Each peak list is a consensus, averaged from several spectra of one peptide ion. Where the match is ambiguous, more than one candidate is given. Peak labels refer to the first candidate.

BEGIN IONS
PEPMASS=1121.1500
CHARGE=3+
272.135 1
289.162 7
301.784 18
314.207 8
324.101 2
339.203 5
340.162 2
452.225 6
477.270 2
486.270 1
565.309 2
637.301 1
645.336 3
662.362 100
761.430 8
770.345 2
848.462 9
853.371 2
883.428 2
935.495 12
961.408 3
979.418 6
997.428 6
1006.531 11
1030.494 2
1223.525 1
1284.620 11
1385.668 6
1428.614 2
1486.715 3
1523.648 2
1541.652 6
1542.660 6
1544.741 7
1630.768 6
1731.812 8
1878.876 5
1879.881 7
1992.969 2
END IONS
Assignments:
  272.135 y2-NH3+
  289.162 y2+
  339.203 internal-PQL
  340.162 internal-NPQ
  452.225 y3+
  486.270 internal-PQLF
  565.309 y4+
  645.336 y5-NH3+
  662.362 y5+
  761.430 y6+
  848.462 y7+
  935.495 y8+
  1006.531 y9+
  1284.620 y11+
  1385.668 y12+
  1486.715 y13+
  1630.768 y15+
  1731.812 y16+
  1878.876 y17+
  1879.881 y17+ isotope
Top hit: C[Carbamidomethyl]SEGS[Phospho]PEGFNPQLFTSGTTYDASSVPLYNR
Certainty: 70%
Lower-ranked matches: C[Carbamidomethyl]S[Phospho]EGSPEGFNPQLFTSGTTYDASSVPLYNR (15%)
The peaks do not settle the modification site.
Source protein: Dipeptide-binding protein (dppA, P23847); Position in protein: 34-63

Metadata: The biological material was derived from Escherichia coli. Precursors were fragmented using HCD.